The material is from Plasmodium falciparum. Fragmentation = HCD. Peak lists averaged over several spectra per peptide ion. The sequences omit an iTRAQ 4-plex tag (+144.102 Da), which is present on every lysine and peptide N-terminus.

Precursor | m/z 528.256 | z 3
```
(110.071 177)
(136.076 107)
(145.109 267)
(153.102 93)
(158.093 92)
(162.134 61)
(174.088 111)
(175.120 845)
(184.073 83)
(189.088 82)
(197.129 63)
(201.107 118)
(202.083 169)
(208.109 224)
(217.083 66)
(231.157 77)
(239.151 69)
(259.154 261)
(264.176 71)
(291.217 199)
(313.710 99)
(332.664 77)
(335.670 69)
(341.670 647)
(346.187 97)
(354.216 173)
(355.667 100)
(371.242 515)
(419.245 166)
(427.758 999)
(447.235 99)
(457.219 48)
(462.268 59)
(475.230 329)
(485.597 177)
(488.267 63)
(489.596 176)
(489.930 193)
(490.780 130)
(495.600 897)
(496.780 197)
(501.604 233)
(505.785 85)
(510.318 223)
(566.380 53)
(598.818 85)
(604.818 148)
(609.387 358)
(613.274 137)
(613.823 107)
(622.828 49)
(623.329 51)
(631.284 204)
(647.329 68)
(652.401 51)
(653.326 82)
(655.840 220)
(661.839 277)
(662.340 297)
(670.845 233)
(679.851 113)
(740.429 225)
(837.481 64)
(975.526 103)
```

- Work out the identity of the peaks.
  - 175.120: y1 +R
- 371.242: y3 +PV
- 264.176: y4^2 +R
- 313.710: y5^2 +V
- 427.758: y7^2 +PM
- 259.154: b1 +N
- 346.187: b2 +S
- 475.230: b3 +E
- 158.093: y1-NH3
- 354.216: y3-NH3
- 510.318: y4-NH3
- 609.387: y5-NH3
- 740.429: y6-NH3
- 837.481: y7-NH3
- 419.245: y7-NH3^2
- 462.268: y8-H3PO4^2
- 505.785: y9-H3PO4^2
- 613.823: y11-H3PO4^2
- 457.219: b3-H2O
- 631.284: b5-H3PO4
- 655.840: b11-H3PO4^2
- 231.157: a1
- 447.235: a3
- 495.600: parent-H3PO4^3
- 189.088: internal SE-CO
- 197.129: internal PV
- 217.083: internal SE
- 145.109: cleaved tag

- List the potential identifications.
  NSESS[Phospho]PMVRPVR (95%)

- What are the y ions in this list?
  y1, y3, y4, y5 and y7.

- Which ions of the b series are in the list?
  b1, b2 and b3.

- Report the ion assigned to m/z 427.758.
  Identity of m/z 427.758: y7^2 - the last 7 residues (PMVRPVR), charge 2+.